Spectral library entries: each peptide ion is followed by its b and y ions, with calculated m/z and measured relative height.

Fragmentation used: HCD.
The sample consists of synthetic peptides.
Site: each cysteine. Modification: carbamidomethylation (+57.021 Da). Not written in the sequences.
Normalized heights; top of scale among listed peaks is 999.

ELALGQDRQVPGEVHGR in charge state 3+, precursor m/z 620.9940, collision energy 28
175.119 -- 19 "y1+"
232.140 -- 13 "y2+"
243.134 -- 220 "b2+"
314.171 -- 146 "b3+"
369.199 -- 49 "y3+"
376.196 -- 547 "y7++"
468.268 -- 49 "y4+"
506.265 -- 52 "b9++"
555.799 -- 19 "b10++"
567.810 -- 44 "y10++"
597.310 -- 21 "y5+"
625.323 -- 79 "y11++"
654.332 -- 107 "y6+"
689.353 -- 93 "y12++"
717.863 -- 925 "y13++"
751.385 -- 960 "y7+"
774.406 -- 556 "y14++"
809.924 -- 999 "y15++"
866.466 -- 21 "y16++"
1011.522 -- 58 "b9+"
1110.590 -- 129 "b10+"

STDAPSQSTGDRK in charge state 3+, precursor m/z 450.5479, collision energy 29
147.113 -- 69 "y1+"
189.087 -- 198 "b2+"
304.114 -- 88 "b3+"
439.720 -- 56 "y8++"
475.262 -- 63 "y4+"
488.246 -- 999 "y9++"
523.765 -- 286 "y10++"
576.310 -- 115 "y5+"
581.278 -- 429 "y11++"
631.802 -- 65 "y12++"
663.342 -- 154 "y6+"
878.433 -- 68 "y8+"
975.485 -- 67 "y9+"

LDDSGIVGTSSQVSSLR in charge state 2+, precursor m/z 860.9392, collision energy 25
175.119 -- 35 "y1+"
229.118 -- 16 "b2+"
288.203 -- 15 "y2+"
344.145 -- 40 "b3+"
375.235 -- 49 "y3+"
431.177 -- 39 "b4+"
462.267 -- 122 "y4+"
488.199 -- 196 "b5+"
560.801 -- 17 "y11++"
561.336 -- 44 "y5+"
601.283 -- 284 "b6+"
617.344 -- 5 "y12++"
645.854 -- 6 "y13++"
689.394 -- 34 "y6+"
700.351 -- 193 "b7+"
746.884 -- 13 "y15++"
757.373 -- 34 "b8+"
776.426 -- 97 "y7+"
804.397 -- 5 "y16++"
858.420 -- 36 "b9+"
863.458 -- 204 "y8+"
945.452 -- 12 "b10+"
964.506 -- 160 "y9+"
1021.527 -- 999 "y10+"
1120.596 -- 769 "y11+"
1160.543 -- 14 "b12+"
1233.680 -- 49 "y12+"
1259.611 -- 27 "b13+"
1290.701 -- 67 "y13+"
1346.643 -- 5 "b14+"
1377.733 -- 16 "y14+"
1492.760 -- 9 "y15+"

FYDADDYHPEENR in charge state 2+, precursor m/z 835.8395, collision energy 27
175.119 -- 40 "y1+"
289.162 -- 117 "y2+"
311.139 -- 94 "b2+"
391.183 -- 20 "y6++"
418.204 -- 58 "y3+"
426.166 -- 151 "b3+"
472.715 -- 26 "y7++"
497.203 -- 27 "b4+"
530.228 -- 52 "y8++"
547.247 -- 36 "y4+"
587.742 -- 37 "y9++"
612.230 -- 60 "b5+"
623.260 -- 190 "y10++"
644.300 -- 999 "y5+"
680.774 -- 203 "y11++"
727.257 -- 100 "b6+"
762.305 -- 96 "y12++"
781.359 -- 270 "y6+"
890.320 -- 50 "b7+"
944.422 -- 195 "y7+"
1027.379 -- 300 "b8+"
1059.449 -- 103 "y8+"
1174.476 -- 100 "y9+"
1245.513 -- 61 "y10+"
1253.475 -- 19 "b10+"
1360.540 -- 152 "y11+"
1382.517 -- 30 "b11+"

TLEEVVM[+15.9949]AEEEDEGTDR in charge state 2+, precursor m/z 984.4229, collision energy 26
175.119 -- 95 "y1+"
215.139 -- 232 "b2+"
290.146 -- 87 "y2+"
344.182 -- 239 "b3+"
391.194 -- 66 "y3+"
448.215 -- 284 "y4+"
473.224 -- 586 "b4+"
572.293 -- 685 "b5+"
577.258 -- 226 "y5+"
649.246 -- 70 "y11++"
671.361 -- 403 "b6+"
692.285 -- 288 "y6+"
698.780 -- 103 "y12++"
748.315 -- 54 "y13++"
812.836 -- 124 "y14++"
818.396 -- 270 "b7+"
821.327 -- 332 "y7+"
877.357 -- 284 "y15++"
889.434 -- 268 "b8+"
933.899 -- 32 "y16++"
950.370 -- 562 "y8+"
1018.476 -- 196 "b9+"
1079.412 -- 650 "y9+"
1147.519 -- 77 "b10+"
1150.449 -- 819 "y10+"
1276.561 -- 76 "b11+"
1297.485 -- 999 "y11+"
1391.588 -- 45 "b12+"
1396.553 -- 892 "y12+"
1495.622 -- 173 "y13+"
1520.631 -- 28 "b13+"
1624.664 -- 95 "y14+"
1753.707 -- 14 "y15+"